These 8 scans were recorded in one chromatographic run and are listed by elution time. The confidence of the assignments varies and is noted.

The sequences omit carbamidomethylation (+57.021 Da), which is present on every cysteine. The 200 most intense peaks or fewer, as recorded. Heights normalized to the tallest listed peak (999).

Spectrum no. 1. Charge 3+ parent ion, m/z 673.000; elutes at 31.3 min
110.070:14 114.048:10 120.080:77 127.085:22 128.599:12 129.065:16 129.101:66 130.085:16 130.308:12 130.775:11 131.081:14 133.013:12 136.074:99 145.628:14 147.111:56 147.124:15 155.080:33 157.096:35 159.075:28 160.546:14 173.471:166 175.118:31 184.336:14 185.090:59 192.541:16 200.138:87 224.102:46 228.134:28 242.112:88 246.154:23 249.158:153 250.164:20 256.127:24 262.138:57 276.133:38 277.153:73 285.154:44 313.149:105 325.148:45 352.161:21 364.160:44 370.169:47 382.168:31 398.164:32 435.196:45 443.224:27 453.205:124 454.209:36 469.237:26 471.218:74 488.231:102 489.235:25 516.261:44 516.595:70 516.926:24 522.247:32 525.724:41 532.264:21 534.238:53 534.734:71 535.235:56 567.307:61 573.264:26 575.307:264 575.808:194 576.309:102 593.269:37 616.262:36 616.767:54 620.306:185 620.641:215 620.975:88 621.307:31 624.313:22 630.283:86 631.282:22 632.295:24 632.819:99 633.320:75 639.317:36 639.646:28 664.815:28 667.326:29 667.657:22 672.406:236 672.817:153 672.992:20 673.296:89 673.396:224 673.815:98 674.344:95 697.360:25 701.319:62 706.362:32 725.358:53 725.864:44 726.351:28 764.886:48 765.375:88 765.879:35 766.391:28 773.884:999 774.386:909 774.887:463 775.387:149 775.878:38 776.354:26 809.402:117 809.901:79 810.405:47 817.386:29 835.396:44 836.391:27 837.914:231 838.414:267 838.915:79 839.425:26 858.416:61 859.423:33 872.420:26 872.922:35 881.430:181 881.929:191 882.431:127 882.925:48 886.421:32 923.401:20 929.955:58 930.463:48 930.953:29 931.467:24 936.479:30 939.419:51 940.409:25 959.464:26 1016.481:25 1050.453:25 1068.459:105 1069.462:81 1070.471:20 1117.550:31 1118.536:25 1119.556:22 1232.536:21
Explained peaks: 175.118 -> y1; 246.154 -> y2; 936.479 -> y10; 575.307 -> y12^2; 632.819 -> y13^2; 725.358 -> y15^2; 773.884 -> y16^2; 809.402 -> y17^2; 837.914 -> y18^2; 881.430 -> y19^2; 929.955 -> y20^2; 620.306 -> y20^3; 639.317 -> y21^3; 159.075 -> b2; 256.127 -> b3; 471.218 -> b6; 886.421 -> b20^2; 764.886 -> y16-H2O^2; 765.375 -> y16-NH3^2; 872.420 -> y19-H2O^2; 872.922 -> y19-NH3^2; 325.148 -> b4-H2O; 382.168 -> b5-H2O; 453.205 -> b6-H2O; 131.081 -> a2; 228.134 -> a3; 443.224 -> a6; 667.326 -> prec-NH3^3; 672.992 -> prec^3; 127.085 -> int GP-CO; 129.065 -> int GA; 129.101 -> int VG-CO; 155.080 -> int GP; 157.096 -> int VG; 185.090 -> int PS; 224.102 -> int GPS-H2O; 242.112 -> int GPS; 313.149 -> int PSGA; 398.164 -> int PGQD; 454.209 -> b6-H2O iso1; 575.808 -> y12^2 iso1; 576.309 -> y12^2 iso2; 620.641 -> y20^3 iso1; 620.975 -> y20^3 iso2; 621.307 -> y20^3 iso3; 633.320 -> y13^2 iso1; 639.646 -> y21^3 iso1; 667.657 -> prec-NH3^3 iso1; 725.864 -> y15^2 iso1; 765.879 -> y16-NH3^2 iso1; 774.386 -> y16^2 iso1; 774.887 -> y16^2 iso2; 775.387 -> y16^2 iso3; 809.901 -> y17^2 iso1; 810.405 -> y17^2 iso2; 838.414 -> y18^2 iso1; 838.915 -> y18^2 iso2; 881.929 -> y19^2 iso1; 882.431 -> y19^2 iso2; 882.925 -> y19^2 iso3; 930.463 -> y20^2 iso1
Best hit: TGPSGAPGQDGRP[Oxidation]GPP[Oxidation]GPVGAR (55%); or TGPSGAPGQDGRPGP[Oxidation]P[Oxidation]GPVGAR (5%); or TGPSGAPGQDGRPGPP[Oxidation]GP[Oxidation]VGAR (5%)
These differ only in where the modification sits.

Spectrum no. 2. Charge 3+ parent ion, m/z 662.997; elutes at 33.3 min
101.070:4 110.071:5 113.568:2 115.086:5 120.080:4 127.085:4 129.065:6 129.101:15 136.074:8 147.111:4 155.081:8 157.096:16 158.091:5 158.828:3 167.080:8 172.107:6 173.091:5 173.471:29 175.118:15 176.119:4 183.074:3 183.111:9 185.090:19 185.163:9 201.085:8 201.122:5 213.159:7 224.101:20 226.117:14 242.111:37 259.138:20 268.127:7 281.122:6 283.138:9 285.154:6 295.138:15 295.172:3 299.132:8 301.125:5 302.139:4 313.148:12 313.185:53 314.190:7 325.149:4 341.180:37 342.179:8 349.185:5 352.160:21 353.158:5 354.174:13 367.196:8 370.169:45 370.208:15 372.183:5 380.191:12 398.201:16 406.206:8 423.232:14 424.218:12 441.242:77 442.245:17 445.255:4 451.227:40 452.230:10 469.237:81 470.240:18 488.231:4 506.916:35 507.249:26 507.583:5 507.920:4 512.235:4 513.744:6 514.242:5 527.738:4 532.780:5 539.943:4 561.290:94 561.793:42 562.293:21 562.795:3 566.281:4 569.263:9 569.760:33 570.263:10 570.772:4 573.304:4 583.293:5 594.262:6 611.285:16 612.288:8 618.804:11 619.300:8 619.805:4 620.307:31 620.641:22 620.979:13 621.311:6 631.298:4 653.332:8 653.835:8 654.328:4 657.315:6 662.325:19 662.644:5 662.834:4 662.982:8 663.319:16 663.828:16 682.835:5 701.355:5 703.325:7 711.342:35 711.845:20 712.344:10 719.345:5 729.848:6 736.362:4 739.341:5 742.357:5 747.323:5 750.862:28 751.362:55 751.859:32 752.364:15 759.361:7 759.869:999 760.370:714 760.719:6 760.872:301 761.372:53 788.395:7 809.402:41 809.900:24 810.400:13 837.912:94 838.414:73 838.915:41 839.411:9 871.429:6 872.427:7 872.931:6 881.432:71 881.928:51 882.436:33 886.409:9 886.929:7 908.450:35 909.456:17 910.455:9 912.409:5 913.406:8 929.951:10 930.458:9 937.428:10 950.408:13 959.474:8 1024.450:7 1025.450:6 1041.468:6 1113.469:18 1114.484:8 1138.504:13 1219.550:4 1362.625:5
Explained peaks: 175.118 -> y1; 398.201 -> y9^2; 908.450 -> y10; 532.780 -> y11^2; 561.290 -> y12^2; 618.804 -> y13^2; 682.835 -> y14^2; 711.342 -> y15^2; 759.869 -> y16^2; 809.402 -> y17^2; 837.912 -> y18^2; 881.432 -> y19^2; 929.951 -> y20^2; 620.307 -> y20^3; 129.065 -> b2; 226.117 -> b3; 313.148 -> b4; 370.169 -> b5; 469.237 -> b6; 751.362 -> b9; 750.862 -> b17^2; 158.091 -> y1-NH3; 872.427 -> y19-H2O^2; 295.138 -> b4-H2O; 352.160 -> b5-H2O; 451.227 -> b6-H2O; 101.070 -> a2; 285.154 -> a4; 441.242 -> a6; 657.315 -> prec-NH3^3; 127.085 -> int GP-CO; 129.101 -> int GV-CO; 155.081 -> int GP; 157.096 -> int GV; 167.080 -> int PS-H2O; 185.090 -> int PS; 224.101 -> int GPS-H2O; 242.111 -> int GPS; 268.127 -> int P[Oxidation]GP; 283.138 -> int PGQ; 299.132 -> int GPSG; 341.180 -> int PSGV; 349.185 -> int PPGP; 380.191 -> int PGPAG; 611.285 -> int PGQDGR; 176.119 -> y1 iso1; 442.245 -> a6 iso1; 452.230 -> b6-H2O iso1; 470.240 -> b6 iso1; 561.793 -> y12^2 iso1; 562.293 -> y12^2 iso2; 562.795 -> y12^2 iso3; 612.288 -> int PGQDGR iso1; 619.300 -> y13^2 iso1; 619.805 -> y13^2 iso2; 620.641 -> y20^3 iso1; 620.979 -> y20^3 iso2; 621.311 -> y20^3 iso3; 711.845 -> y15^2 iso1; 712.344 -> y15^2 iso2; 752.364 -> b9 iso1; 760.370 -> y16^2 iso1; 760.872 -> y16^2 iso2; 761.372 -> y16^2 iso3; 809.900 -> y17^2 iso1; 810.400 -> y17^2 iso2; 838.414 -> y18^2 iso1; 838.915 -> y18^2 iso2; 839.411 -> y18^2 iso3; 872.931 -> y19-H2O^2 iso1; 881.928 -> y19^2 iso1; 882.436 -> y19^2 iso2; 909.456 -> y10 iso1; 910.455 -> y10 iso2; 930.458 -> y20^2 iso1
Best hit: AGPSGVPGQDGRP[Oxidation]GPPGPAGSR (40%); or AGPSGVPGQDGRPGPP[Oxidation]GPAGSR (30%)
These differ only in where the modification sits.

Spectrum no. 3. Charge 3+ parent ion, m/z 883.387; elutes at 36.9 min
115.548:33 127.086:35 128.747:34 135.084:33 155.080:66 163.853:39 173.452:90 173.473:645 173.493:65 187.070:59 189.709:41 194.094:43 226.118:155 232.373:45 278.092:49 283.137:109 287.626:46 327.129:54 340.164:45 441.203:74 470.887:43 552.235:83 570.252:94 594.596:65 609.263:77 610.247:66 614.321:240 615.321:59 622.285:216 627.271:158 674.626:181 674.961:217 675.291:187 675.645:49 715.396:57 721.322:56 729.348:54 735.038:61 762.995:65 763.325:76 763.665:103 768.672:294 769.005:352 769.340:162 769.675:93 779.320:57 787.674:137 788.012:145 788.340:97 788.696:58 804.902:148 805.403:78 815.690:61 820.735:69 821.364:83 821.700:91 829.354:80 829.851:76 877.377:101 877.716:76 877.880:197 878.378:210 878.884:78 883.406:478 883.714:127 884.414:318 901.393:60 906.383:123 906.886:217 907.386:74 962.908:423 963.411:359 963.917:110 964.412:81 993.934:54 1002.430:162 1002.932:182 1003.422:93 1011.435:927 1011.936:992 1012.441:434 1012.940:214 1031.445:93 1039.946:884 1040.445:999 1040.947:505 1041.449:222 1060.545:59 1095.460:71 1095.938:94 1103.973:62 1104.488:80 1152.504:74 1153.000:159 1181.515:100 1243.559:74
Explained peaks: 614.321 -> y6; 729.348 -> y7; 901.393 -> y9; 1243.559 -> y12; 622.285 -> y12^2; 829.354 -> y16^2; 877.880 -> y17^2; 906.383 -> y18^2; 962.908 -> y19^2; 1011.435 -> y20^2; 1039.946 -> y21^2; 1103.973 -> y22^2; 1152.504 -> y23^2; 787.674 -> y24^3; 821.364 -> y25^3; 187.070 -> b2; 570.252 -> b6; 627.271 -> b7; 1002.430 -> y20-H2O^2; 1031.445 -> y21-NH3^2; 1095.460 -> y22-NH3^2; 327.129 -> b4-H2O; 552.235 -> b6-H2O; 609.263 -> b7-H2O; 610.247 -> b7-NH3; 877.377 -> prec-H2O^3; 127.086 -> int GP-CO; 155.080 -> int GP; 226.118 -> int PQ; 283.137 -> int GPQ; 615.321 -> y6 iso1; 788.012 -> y24^3 iso1; 788.340 -> y24^3 iso2; 821.700 -> y25^3 iso1; 829.851 -> y16^2 iso1; 877.716 -> prec-H2O^3 iso1; 878.378 -> y17^2 iso1; 878.884 -> y17^2 iso2; 906.886 -> y18^2 iso1; 907.386 -> y18^2 iso2; 963.411 -> y19^2 iso1; 963.917 -> y19^2 iso2; 964.412 -> y19^2 iso3; 1002.932 -> y20-H2O^2 iso1; 1011.936 -> y20^2 iso1; 1012.441 -> y20^2 iso2; 1012.940 -> y20^2 iso3; 1040.445 -> y21^2 iso1; 1040.947 -> y21^2 iso2; 1041.449 -> y21^2 iso3; 1153.000 -> y23^2 iso1
Best hit: GETGPQGPP[Oxidation]GPP[Oxidation]GEDGERGDDGEVGPR (75%)

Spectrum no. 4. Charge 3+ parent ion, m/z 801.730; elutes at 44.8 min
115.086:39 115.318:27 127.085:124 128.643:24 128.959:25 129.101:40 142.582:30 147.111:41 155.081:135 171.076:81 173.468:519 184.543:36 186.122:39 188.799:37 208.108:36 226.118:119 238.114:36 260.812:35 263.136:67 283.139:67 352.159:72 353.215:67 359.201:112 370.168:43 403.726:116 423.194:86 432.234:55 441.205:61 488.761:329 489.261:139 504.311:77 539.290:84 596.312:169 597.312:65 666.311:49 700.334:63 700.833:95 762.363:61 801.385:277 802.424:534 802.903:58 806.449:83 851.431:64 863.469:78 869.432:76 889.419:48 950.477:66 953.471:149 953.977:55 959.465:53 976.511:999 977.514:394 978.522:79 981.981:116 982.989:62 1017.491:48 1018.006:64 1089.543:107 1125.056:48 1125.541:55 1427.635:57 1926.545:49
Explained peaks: 539.290 -> y5; 596.312 -> y6; 806.449 -> y8; 403.726 -> y8^2; 863.469 -> y9; 432.234 -> y9^2; 976.511 -> y10; 488.761 -> y10^2; 869.432 -> y18^2; 953.471 -> y20^2; 981.981 -> y21^2; 1017.491 -> y22^2; 1089.543 -> y24^2; 1125.056 -> y25^2; 155.081 -> b2; 226.118 -> b3; 283.139 -> b4; 370.168 -> b5; 441.205 -> b6; 666.311 -> b9; 851.431 -> b11; 1427.635 -> b17; 208.108 -> b3-H2O; 352.159 -> b5-H2O; 423.194 -> b6-H2O; 127.085 -> a2; 171.076 -> int P[Oxidation]G; 186.122 -> int GK; 489.261 -> y10^2 iso1; 597.312 -> y6 iso1; 953.977 -> y20^2 iso1; 977.514 -> y10 iso1; 978.522 -> y10 iso2
Best hit: GPAGSAGPAGKDGM[Oxidation]SGLP[Oxidation]GPIGPP[Oxidation]GPR (65%)

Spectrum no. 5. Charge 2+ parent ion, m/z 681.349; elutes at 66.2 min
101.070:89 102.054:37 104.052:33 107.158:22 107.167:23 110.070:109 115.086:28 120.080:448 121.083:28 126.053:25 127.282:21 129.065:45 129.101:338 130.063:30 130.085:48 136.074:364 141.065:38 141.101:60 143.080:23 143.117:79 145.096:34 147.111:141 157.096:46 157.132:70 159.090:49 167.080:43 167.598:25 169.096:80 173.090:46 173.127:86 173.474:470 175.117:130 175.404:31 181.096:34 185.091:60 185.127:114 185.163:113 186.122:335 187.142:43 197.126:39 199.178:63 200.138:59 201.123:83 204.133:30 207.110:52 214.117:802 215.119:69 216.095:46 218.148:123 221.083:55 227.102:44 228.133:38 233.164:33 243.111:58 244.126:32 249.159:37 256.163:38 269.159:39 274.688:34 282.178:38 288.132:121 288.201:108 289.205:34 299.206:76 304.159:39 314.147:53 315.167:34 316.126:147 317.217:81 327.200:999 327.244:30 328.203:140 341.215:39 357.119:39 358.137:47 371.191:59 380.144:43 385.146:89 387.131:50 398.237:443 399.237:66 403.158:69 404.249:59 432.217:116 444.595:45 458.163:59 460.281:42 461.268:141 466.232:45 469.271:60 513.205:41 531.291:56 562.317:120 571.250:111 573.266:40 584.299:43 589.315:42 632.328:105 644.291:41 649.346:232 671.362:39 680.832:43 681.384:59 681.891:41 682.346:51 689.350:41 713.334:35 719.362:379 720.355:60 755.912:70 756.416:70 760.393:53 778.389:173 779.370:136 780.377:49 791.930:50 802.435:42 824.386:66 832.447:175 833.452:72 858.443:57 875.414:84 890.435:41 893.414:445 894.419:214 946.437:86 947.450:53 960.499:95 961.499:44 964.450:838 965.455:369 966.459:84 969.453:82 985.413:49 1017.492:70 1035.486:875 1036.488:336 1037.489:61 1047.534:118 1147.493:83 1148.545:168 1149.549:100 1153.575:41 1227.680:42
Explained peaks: 147.111 -> y1; 218.148 -> y2; 317.217 -> y3; 404.249 -> y4; 461.268 -> y5; 562.317 -> y6; 649.346 -> y7; 778.389 -> y8; 893.414 -> y9; 964.450 -> y10; 1035.486 -> y11; 214.117 -> b2; 327.200 -> b3; 398.237 -> b4; 469.271 -> b5; 584.299 -> b6; 713.334 -> b7; 129.101 -> y1-H2O; 130.085 -> y1-NH3; 200.138 -> y2-H2O; 201.123 -> y2-NH3; 946.437 -> y10-H2O; 186.122 -> a2; 299.206 -> a3; 115.086 -> int AA-CO; 143.080 -> int AA; 157.132 -> int LA-CO; 185.127 -> int LA; 244.126 -> int GSV; 256.163 -> int LAA; 371.191 -> int LAAD; 102.054 -> immonium E; 215.119 -> b2 iso1; 328.203 -> b3 iso1; 399.237 -> b4 iso1; 894.419 -> y9 iso1; 965.455 -> y10 iso1; 966.459 -> y10 iso2; 1036.488 -> y11 iso1; 1037.489 -> y11 iso2
Best hit: [Carbamyl]-GILAADESTGSVAK (90%)
Matched intensity: 52% | Bonds covered: 12 of 13 | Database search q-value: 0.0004

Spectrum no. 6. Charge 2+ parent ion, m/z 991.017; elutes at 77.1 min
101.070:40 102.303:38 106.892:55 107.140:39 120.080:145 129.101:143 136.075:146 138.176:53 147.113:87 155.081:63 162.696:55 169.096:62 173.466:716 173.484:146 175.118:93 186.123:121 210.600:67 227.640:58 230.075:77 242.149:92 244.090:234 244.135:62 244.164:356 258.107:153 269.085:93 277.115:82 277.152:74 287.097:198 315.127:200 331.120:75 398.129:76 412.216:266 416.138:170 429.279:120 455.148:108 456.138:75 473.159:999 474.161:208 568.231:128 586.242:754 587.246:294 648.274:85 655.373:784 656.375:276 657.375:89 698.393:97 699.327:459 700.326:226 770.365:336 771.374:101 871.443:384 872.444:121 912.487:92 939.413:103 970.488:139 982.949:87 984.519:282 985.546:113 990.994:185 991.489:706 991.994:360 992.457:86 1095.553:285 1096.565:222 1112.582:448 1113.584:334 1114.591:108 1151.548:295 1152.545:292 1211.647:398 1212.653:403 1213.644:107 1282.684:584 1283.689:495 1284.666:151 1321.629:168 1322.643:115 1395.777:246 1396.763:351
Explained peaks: 147.113 -> y1; 244.164 -> y2; 429.279 -> y4; 655.373 -> y6; 871.443 -> y8; 984.519 -> y9; 1112.582 -> y10; 1211.647 -> y11; 1282.684 -> y12; 1395.777 -> y13; 698.393 -> y13^2; 230.075 -> b2; 287.097 -> b3; 416.138 -> b4; 473.159 -> b5; 586.242 -> b6; 699.327 -> b7; 770.365 -> b8; 129.101 -> y1-H2O; 1095.553 -> y10-NH3; 269.085 -> b3-H2O; 398.129 -> b4-H2O; 455.148 -> b5-H2O; 568.231 -> b6-H2O; 186.123 -> int GK; 242.149 -> int QI; 244.090 -> int GEG; 258.107 -> int AGE; 315.127 -> int AGEG; 412.216 -> int PEGK; 101.070 -> immonium Q; 474.161 -> b5 iso1; 587.246 -> b6 iso1; 656.375 -> y6 iso1; 657.375 -> y6 iso2; 700.326 -> b7 iso1; 771.374 -> b8 iso1; 872.444 -> y8 iso1; 1096.565 -> y10-NH3 iso1; 1113.584 -> y10 iso1; 1114.591 -> y10 iso2; 1212.653 -> y11 iso1; 1283.689 -> y12 iso1
Best hit: [Carbamyl]-DAGEGLLAVQITDPEGKPK (70%)

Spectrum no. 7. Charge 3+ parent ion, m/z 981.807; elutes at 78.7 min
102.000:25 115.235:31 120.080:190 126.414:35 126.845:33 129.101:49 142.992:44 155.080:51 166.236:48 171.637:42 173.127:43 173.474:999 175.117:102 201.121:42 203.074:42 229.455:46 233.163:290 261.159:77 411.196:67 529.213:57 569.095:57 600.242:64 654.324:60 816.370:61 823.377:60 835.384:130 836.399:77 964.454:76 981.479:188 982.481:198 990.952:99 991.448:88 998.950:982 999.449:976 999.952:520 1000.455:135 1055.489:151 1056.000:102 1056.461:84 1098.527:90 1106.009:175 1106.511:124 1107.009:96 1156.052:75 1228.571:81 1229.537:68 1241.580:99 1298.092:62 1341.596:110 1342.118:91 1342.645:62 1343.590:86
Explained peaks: 175.117 -> y1; 835.384 -> y7; 1228.571 -> y10; 1343.590 -> y11; 998.950 -> y17^2; 1055.489 -> y18^2; 1106.009 -> y19^2; 1298.092 -> y23^2; 1341.596 -> y24^2; 261.159 -> b2; 816.370 -> b8-NH3; 233.163 -> a2; 155.080 -> int PG; 173.127 -> int LS-CO; 201.121 -> int LS; 411.196 -> int PGQQ; 120.080 -> immonium F; 999.449 -> y17^2 iso1; 999.952 -> y17^2 iso2; 1000.455 -> y17^2 iso3; 1106.511 -> y19^2 iso1; 1107.009 -> y19^2 iso2
Best hit: FLSNGNVTIPGQQDKDMYVETVEAMR selected as M+1 (80%); or FLSN[Deamidated]GNVTIPGQQDKDMYVETVEAMR (5%)
The 1 Da shift has two readings: isotope or deamidation.

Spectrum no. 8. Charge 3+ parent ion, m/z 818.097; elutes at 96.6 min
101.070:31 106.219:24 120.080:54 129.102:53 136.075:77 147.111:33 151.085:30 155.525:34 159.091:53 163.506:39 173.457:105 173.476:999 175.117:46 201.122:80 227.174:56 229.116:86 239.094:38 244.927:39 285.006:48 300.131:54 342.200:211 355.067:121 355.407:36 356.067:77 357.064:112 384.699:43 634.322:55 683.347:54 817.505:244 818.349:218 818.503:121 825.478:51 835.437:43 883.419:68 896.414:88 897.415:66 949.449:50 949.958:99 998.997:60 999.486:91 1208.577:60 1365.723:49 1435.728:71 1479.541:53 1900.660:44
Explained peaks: 147.111 -> y1; 634.322 -> y5; 896.414 -> y7; 1208.577 -> y10; 1435.728 -> y13; 835.437 -> y15^2; 949.449 -> y17^2; 998.997 -> y18^2; 229.116 -> b2; 342.200 -> b3; 129.102 -> y1-H2O; 883.419 -> y16-H2O^2; 201.122 -> a2; 300.131 -> int NNA; 101.070 -> immonium Q; 120.080 -> immonium F; 136.075 -> immonium Y; 897.415 -> y7 iso1; 949.958 -> y17^2 iso1
Best hit: LDLLVNNAYAGVQAIFDNMNKK selected as M+1 (90%)
Matched intensity: 32% | Bonds covered: 10 of 21 | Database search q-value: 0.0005

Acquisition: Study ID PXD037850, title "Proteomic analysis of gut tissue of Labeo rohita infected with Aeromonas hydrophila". This sample is of Labeo rohita origin. Recorded for this sample: material: intestine tissue; treatment: vehicle (PBS injection); time: 48 hours post infection. The proteins underwent trypsin digestion. Instrument = Orbitrap Fusion; fragmentation = HCD.